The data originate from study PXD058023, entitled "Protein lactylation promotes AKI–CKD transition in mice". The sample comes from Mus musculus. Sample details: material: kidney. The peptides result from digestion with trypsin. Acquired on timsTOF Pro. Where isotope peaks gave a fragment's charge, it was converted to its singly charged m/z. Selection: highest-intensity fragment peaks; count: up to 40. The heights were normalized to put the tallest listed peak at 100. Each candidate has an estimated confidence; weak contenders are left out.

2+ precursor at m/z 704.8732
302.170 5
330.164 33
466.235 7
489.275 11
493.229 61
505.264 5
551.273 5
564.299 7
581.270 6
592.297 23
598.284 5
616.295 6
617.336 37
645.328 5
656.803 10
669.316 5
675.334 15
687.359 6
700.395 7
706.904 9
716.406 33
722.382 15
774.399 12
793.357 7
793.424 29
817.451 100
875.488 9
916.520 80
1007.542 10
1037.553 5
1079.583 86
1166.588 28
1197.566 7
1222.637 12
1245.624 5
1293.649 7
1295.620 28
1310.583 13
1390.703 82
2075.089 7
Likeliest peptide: DK[hydroxyisobutyryl]YVTVQNTVR
Estimated confidence: 90%
Modified residues: hydroxyisobutyrylation on K2; Molecular formula: C61H101N17O21; Theoretical neutral mass: 1407.7358 Da; Intensity explained: 60%; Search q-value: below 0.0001; Order not fixed by the main ion series: D1-K2, N8-R11
Ion assignments:
302.170 a2+
330.164 b2+
489.275 y4+
493.229 b3+
564.299 a4+
592.297 b4+
617.336 y5+
675.334 b5-H2O+
716.406 y6+
774.399 b6-H2O+
817.451 y7+
916.520 y8+
1079.583 y9+